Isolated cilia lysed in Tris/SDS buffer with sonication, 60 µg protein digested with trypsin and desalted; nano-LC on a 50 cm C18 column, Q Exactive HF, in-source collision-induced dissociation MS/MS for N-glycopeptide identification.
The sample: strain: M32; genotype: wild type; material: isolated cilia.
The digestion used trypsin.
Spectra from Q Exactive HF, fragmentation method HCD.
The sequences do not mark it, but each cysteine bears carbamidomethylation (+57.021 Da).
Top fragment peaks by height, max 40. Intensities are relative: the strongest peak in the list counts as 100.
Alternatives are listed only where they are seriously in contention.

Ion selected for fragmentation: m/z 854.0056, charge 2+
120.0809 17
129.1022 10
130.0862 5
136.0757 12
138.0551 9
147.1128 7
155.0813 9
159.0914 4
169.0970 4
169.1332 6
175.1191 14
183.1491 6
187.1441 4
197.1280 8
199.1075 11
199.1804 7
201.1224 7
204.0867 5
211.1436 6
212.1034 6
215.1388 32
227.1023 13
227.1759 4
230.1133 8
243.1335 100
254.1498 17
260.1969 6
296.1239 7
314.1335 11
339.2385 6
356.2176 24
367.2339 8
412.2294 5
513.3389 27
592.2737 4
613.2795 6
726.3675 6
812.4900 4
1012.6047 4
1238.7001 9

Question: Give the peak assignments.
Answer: 147.1128: y(1), 260.1969: y(2), 513.3389: y(5), 812.4900: y(8), 1012.6047: y(10), 1238.7001: y(12), 243.1335: b(2), 356.2176: b(3), 129.1022: y(1)-H2O, 130.0862: y(1)-NH3, 215.1388: a(2), 155.0813: PG internal, 183.1491: LP-CO internal, 199.1075: PE-CO internal, 199.1804: LL-CO internal, 201.1224: SL internal, 211.1436: LP internal, 227.1023: PE internal, 227.1759: LL internal, 254.1498: PGV internal, 296.1239: PES-H2O internal, 314.1335: PES internal, 367.2339: LPGV internal, 613.2795: PESLGE internal

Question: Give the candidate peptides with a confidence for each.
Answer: LELLPESLGELPGVIK (99%)

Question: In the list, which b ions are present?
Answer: b2 and b3.